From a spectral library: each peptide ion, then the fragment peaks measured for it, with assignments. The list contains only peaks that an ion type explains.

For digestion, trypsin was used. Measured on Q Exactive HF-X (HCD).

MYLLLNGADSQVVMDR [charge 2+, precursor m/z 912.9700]
    104.0547	9 = immonium M
    136.0776	14 = immonium Y
    175.1214	26 = y1
    199.1832	14 = internal-LL-CO
    216.1003	6 = internal-SQ
    227.1786	17 = internal-LL
    228.1375	35 = internal-LN
    267.1198	41 = a2
    277.1560	8 = internal-YL
    290.1507	10 = y2
    295.1152	89 = b2
    340.2626	6 = internal-LLL
    390.2433	15 = internal-YLL
    408.2006	100 = b3
    421.1934	21 = y3
    493.2914	12 = a4
    520.2622	22 = y4
    521.2859	30 = b4
    619.3330	9 = y5
    747.3917	7 = y6
    834.4246	26 = y7
    876.4805	7 = b8
    949.4527	25 = y8
    1020.4895	12 = y9
    1077.5132	53 = y10
    1174.5365	13 = y11-NH3
    1191.5591	94 = y11
    1287.6173	8 = y12-NH3
    1304.6438	53 = y12
    1417.7313	19 = y13
Certainty: confident, 99%

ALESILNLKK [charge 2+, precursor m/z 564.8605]
    102.0567	22 = immonium E
    129.1043	28 = y1-H2O
    130.0883	15 = y1-NH3
    147.1148	32 = y1
    157.1357	100 = a2
    185.1310	69 = b2
    401.2109	10 = b4
    463.7925	19 = y8-H2O++
    472.7960	9 = y8++
    502.3430	14 = y4
    615.4282	27 = y5
    728.5093	7 = y6
    815.5463	45 = y7
    944.5875	57 = y8
Certainty: confident, 98%